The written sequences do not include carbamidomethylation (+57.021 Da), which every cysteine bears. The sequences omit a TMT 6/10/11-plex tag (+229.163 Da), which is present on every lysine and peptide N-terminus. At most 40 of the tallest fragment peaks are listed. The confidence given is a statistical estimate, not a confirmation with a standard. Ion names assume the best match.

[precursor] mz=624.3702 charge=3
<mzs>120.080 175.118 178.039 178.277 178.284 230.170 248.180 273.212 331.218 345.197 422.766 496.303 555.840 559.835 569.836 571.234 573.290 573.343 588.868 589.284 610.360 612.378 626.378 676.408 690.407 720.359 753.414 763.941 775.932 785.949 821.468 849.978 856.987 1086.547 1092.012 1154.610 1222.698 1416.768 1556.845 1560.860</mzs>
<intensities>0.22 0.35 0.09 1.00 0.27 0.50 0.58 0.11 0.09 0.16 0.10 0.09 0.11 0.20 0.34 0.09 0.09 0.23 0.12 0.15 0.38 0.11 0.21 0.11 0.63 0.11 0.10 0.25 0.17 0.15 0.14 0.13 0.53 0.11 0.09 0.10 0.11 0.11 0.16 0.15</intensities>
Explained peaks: 120.080 imm(F), 175.118 y(1), 230.170 intact tag, 273.212 a(1), 422.766 b(4)++, 496.303 b(5)++, 569.836 b(6)++, 626.378 b(7)++, 690.407 b(8)++, 763.941 b(9)++, 785.949 y(11)++
Top hit: AGEKFFIQFVAR, 0.99
Modified residues: only the fixed ones
Molecular formula: C84[13C]8H141N19[15N]2O20
Monoisotopic mass: 1870.0871 Da
Mass error: +0.9 ppm
Backbone bonds with an ion: 8 of 11
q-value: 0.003
Neutral mass: 1870.089 Da
Peptide ends: one end was not made by the enzyme
Stretches of unproven order: G2-K4, V10-A11

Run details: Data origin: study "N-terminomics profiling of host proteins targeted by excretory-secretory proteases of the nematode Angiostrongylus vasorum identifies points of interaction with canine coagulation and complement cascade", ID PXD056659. Species listed for the study: Canis lupus familiaris and Angiostrongylus vasorum. Proteins were digested with trypsin. Spectra were acquired by HCD fragmentation; the instrument was Orbitrap Fusion Lumos.